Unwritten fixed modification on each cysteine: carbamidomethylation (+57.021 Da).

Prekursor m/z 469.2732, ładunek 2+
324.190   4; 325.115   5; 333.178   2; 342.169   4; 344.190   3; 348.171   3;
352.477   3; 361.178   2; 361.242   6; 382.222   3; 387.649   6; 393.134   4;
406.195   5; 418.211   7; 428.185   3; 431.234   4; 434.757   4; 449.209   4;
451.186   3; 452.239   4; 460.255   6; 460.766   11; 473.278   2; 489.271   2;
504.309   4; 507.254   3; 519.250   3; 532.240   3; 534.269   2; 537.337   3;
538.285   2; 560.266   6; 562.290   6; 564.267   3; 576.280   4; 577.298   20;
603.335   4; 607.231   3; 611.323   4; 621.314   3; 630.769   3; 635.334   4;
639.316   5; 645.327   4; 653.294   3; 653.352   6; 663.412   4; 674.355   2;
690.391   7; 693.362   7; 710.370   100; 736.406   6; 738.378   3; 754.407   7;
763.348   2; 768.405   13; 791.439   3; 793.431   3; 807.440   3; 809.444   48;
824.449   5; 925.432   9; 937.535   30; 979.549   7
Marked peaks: y3+ +LTK 361.242, y5+ +YE 653.352, y6+ +G 710.370, y7+ +V 809.444, b5+ 577.298, b6+ +L 690.391, b7+ +T 791.439, y5-H2O+ 635.334, b4-NH3+ 431.234, b5-NH3+ 560.266, precursor-NH3++ 460.766, precursor+ 937.535, internal YEL 406.195
Hits:
1. KVGYELTK, probability 99%
Modified residues: none; Elemental formula: C43H72N10O13; Explained intensity: 54%

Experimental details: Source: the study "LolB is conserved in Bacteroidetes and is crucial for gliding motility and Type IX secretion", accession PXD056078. Sample origin: Flavobacterium johnsoniae. Proteolysis: trypsin. Recorded on timsTOF Pro.